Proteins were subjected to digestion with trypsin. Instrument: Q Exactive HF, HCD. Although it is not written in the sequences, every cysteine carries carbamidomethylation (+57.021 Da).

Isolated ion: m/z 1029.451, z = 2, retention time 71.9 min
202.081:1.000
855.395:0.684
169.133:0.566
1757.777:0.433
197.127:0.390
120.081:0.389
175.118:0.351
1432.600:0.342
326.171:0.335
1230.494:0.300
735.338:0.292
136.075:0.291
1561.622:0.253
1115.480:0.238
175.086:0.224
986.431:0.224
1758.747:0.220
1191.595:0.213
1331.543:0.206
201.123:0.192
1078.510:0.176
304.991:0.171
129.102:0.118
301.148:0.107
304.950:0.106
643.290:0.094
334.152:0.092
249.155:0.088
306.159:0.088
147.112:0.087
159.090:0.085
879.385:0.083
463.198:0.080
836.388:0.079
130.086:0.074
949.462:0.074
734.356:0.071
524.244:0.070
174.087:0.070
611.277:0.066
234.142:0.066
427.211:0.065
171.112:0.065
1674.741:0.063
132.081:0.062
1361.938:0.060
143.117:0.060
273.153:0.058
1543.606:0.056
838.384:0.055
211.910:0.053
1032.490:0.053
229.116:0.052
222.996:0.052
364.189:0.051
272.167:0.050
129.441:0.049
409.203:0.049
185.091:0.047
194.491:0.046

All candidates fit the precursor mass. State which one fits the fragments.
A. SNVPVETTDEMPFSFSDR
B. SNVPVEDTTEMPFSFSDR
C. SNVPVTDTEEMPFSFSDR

Selected: A, SNVPVETTDEMPFSFSDR. Matching the b and y ions to the spectrum gives 14 for A, 12 for B and 11 for C.

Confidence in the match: 99%
Peak annotations: 120.081 = Imm-F, 169.133 = int(VP-CO), 174.087 = a2, 175.118 = y1, 197.127 = int(VP), 201.123 = int(VE-CO), 202.081 = b2, 229.116 = int(VE), 273.153 = a3, 301.148 = b3, 326.171 = int(PVE), 463.198 = int(MPFS), 524.244 = y4, 611.277 = y5, 643.290 = int(PVETTD), 838.384 = y7-NH3, 855.395 = y7, 879.385 = y15 2+, 986.431 = y8, 1115.480 = y9, 1230.494 = y10, 1331.543 = y11, 1432.600 = y12, 1543.606 = y13-H2O, 1561.622 = y13, 1757.777 = y15